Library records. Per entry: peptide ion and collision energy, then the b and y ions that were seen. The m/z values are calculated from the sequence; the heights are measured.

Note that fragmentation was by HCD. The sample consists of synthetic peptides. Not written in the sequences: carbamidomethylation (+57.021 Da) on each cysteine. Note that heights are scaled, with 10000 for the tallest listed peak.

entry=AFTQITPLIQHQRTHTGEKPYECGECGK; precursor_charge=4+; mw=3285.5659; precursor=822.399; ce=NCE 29
m/z | abundance | Ion
147.113 | 1411 | y1
204.134 | 1248 | y2
219.113 | 3779 | b2
320.160 | 1619 | b3
364.165 | 2233 | y3
448.219 | 1000 | b4
550.213 | 1411 | y9^2
550.229 | 1411 | y5
561.303 | 737 | b5
614.260 | 539 | y10^2
710.260 | 869 | y6
757.816 | 687 | y13^2
839.302 | 1129 | y7
875.748 | 10000 | y22^3
909.431 | 8462 | y23^3
947.125 | 2917 | y24^3
954.920 | 739 | y16^2
1023.494 | 728 | y26^3
1087.479 | 1788 | y18^2
1099.418 | 4541 | y9
1208.050 | 892 | y20^2
1313.119 | 1467 | y22^2

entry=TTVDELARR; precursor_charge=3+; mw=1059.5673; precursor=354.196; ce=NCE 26
m/z | abundance | Ion
201.632 | 26 | y3^2
203.103 | 659 | b2
258.174 | 429 | y4^2
322.696 | 2104 | y5^2
331.220 | 46 | y2
380.209 | 2949 | y6^2
402.257 | 109 | y3
417.198 | 18 | b4
429.743 | 10000 | y7^2
480.267 | 5806 | y8^2
515.341 | 87 | y4
644.384 | 67 | y5
759.411 | 170 | y6

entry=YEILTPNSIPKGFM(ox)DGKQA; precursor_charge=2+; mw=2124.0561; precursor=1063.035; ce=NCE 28
m/z | abundance | Ion
218.114 | 834 | y2
293.113 | 10000 | b2
346.208 | 346 | y3
403.230 | 1636 | y4
406.197 | 8950 | b3
519.281 | 2380 | b4
620.329 | 3936 | b5
753.375 | 1425 | y14^2
803.898 | 624 | y15^2
804.411 | 3643 | b14^2
860.440 | 504 | y16^2
869.382 | 1133 | y8
918.457 | 1006 | b8
1031.541 | 7324 | b9
1094.530 | 5547 | y10
1294.646 | 495 | y12
1505.742 | 3313 | y14
1606.789 | 529 | y15
1607.814 | 1683 | b14

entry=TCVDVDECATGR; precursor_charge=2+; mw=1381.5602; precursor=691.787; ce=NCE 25
m/z | abundance | Ion
175.119 | 225 | y1
232.140 | 994 | y2
262.086 | 10000 | b2
333.188 | 944 | y3
361.154 | 2522 | b3
404.225 | 734 | y4
454.201 | 92 | y8^2
476.181 | 2761 | b4
561.248 | 330 | y10^2
564.256 | 1311 | y5
575.249 | 1292 | b5
641.264 | 1128 | y11^2
690.276 | 442 | b6
693.298 | 1866 | y6
808.325 | 7202 | y7
819.319 | 200 | b7
907.394 | 2856 | y8
979.350 | 79 | b8
1022.421 | 9302 | y9
1050.387 | 156 | b9
1121.489 | 9331 | y10
1151.434 | 165 | b10
1281.520 | 110 | y11

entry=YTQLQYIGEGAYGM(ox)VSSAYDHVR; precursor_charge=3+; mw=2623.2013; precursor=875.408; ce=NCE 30
m/z | abundance | Ion
175.119 | 1660 | y1
265.118 | 1232 | b2
274.187 | 620 | y2
393.177 | 3955 | b3
411.246 | 2284 | y3
424.206 | 407 | y7^2
467.723 | 989 | y8^2
506.261 | 1995 | b4
526.273 | 1749 | y4
619.285 | 1681 | y11^2
634.320 | 2120 | b5
689.337 | 2935 | y5
700.817 | 2313 | y12^2
736.335 | 303 | y13^2
760.374 | 2542 | y6
764.846 | 2355 | y14^2
797.383 | 1903 | b6
829.367 | 1344 | y15^2
847.406 | 4070 | y7
857.878 | 10000 | y16^2
910.467 | 1074 | b7
914.420 | 4346 | y17^2
934.438 | 8940 | y8
995.952 | 5894 | y18^2
1033.506 | 4233 | y9
1059.981 | 1964 | y19^2
1116.523 | 2642 | y20^2
1180.542 | 1931 | y10
1180.552 | 1931 | y21^2
1237.563 | 4072 | y11
1400.626 | 1360 | y12
1528.685 | 477 | y14
1714.749 | 382 | y16

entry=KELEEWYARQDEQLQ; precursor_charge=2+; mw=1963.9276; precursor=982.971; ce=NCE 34
m/z | abundance | Ion
147.076 | 10000 | y1
258.145 | 4472 | b2
260.160 | 5442 | y2
371.229 | 4112 | b3
388.219 | 476 | y3
500.271 | 2300 | b4
603.301 | 444 | b9^2
629.314 | 2770 | b5
667.330 | 395 | b10^2
724.844 | 4417 | b11^2
760.347 | 377 | y6
789.365 | 3828 | b12^2
815.393 | 1762 | b6
853.394 | 6628 | b13^2
909.936 | 2079 | b14^2
916.448 | 3376 | y7
978.457 | 1281 | b7
987.485 | 6002 | y8
1049.494 | 1480 | b8
1150.549 | 7750 | y9
1205.595 | 1103 | b9
1333.654 | 418 | b10
1336.628 | 5818 | y10
1448.680 | 2911 | b11
1465.671 | 2455 | y11
1577.723 | 615 | b12
1594.713 | 803 | y12
1707.797 | 308 | y13

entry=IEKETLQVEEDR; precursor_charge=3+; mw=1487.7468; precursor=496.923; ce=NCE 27
m/z | abundance | Ion
175.119 | 1761 | y1
210.098 | 24 | y3^2
243.134 | 2551 | b2
274.619 | 352 | y4^2
290.146 | 2098 | y2
301.163 | 212 | b5^2
324.153 | 1426 | y5^2
357.705 | 889 | b6^2
371.229 | 291 | b3
388.183 | 697 | y6^2
419.188 | 3828 | y3
421.735 | 2338 | b7^2
444.725 | 112 | y7^2
471.269 | 381 | b8^2
500.271 | 503 | b4
535.790 | 79 | b9^2
548.231 | 10000 | y4
559.770 | 16 | y9^2
601.319 | 1694 | b5
623.817 | 4456 | y10^2
647.299 | 9326 | y5
657.825 | 35 | b11^2
688.339 | 3564 | y11^2
714.403 | 1418 | b6
775.358 | 2091 | y6
842.462 | 1346 | b7
888.442 | 224 | y7
941.530 | 138 | b8
989.490 | 387 | y8
1118.532 | 403 | y9

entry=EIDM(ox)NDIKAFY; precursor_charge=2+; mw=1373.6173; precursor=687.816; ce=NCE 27
m/z | abundance | Ion
182.081 | 10000 | y1
243.134 | 2031 | b2
329.150 | 7163 | y2
358.161 | 653 | b3
400.187 | 872 | y3
505.196 | 479 | b4
509.239 | 1093 | y8^2
523.745 | 2898 | b9^2
528.282 | 6240 | y4
566.753 | 1914 | y9^2
597.279 | 911 | b10^2
619.239 | 203 | b5
623.295 | 443 | y10^2
641.366 | 2391 | y5
734.266 | 1135 | b6
756.393 | 1810 | y6
847.350 | 1512 | b7
870.436 | 2800 | y7
975.445 | 501 | b8
1017.471 | 1274 | y8
1046.482 | 4561 | b9
1132.498 | 4795 | y9
1193.551 | 1838 | b10

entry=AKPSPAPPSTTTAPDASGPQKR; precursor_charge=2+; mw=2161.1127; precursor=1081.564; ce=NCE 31
m/z | abundance | Ion
175.119 | 795 | y1
200.139 | 422 | b2
552.314 | 978 | b6
743.416 | 2288 | y7
805.910 | 10000 | y16^2
889.955 | 2163 | y18^2
933.471 | 405 | y19^2
955.496 | 1186 | y9
981.998 | 5176 | y20^2
1026.533 | 450 | y10
1127.580 | 464 | y11
1228.628 | 324 | y12
1329.676 | 292 | y13
1419.711 | 740 | b15
1513.760 | 1130 | y15
1610.813 | 3928 | y16
1681.850 | 451 | y17
1778.903 | 1179 | y18

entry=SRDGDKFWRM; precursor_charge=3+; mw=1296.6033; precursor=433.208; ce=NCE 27
m/z | abundance | Ion
150.058 | 427 | y1
244.140 | 511 | b2
306.159 | 1062 | y2
320.157 | 1952 | y4^2
330.159 | 543 | b6^2
359.167 | 2255 | b3
384.205 | 1327 | y5^2
403.693 | 2241 | b7^2
416.189 | 995 | b4
470.229 | 1437 | y7^2
492.239 | 10000 | y3
527.742 | 417 | y8^2
531.216 | 8975 | b5
574.783 | 197 | b9^2
639.307 | 9160 | y4
659.311 | 3899 | b6

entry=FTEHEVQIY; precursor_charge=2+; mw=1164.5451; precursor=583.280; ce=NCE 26
m/z | abundance | Ion
182.081 | 4465 | y1
249.123 | 144 | b2
295.165 | 2174 | y2
372.172 | 226 | b6^2
423.224 | 134 | y3
436.201 | 2842 | b7^2
492.743 | 446 | b8^2
515.225 | 266 | b4
644.267 | 997 | b5
743.336 | 2275 | b6
871.394 | 10000 | b7
917.436 | 56 | y7
984.479 | 3696 | b8
1018.484 | 64 | y8

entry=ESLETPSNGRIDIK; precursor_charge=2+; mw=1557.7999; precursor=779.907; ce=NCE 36
m/z | abundance | Ion
147.113 | 2341 | y1
217.082 | 1277 | b2
260.197 | 2260 | y2
330.166 | 560 | b3
500.283 | 520 | y9^2
902.505 | 600 | y8
999.558 | 10000 | y9
1100.606 | 2312 | y10
1229.648 | 1899 | y11
1299.618 | 685 | b12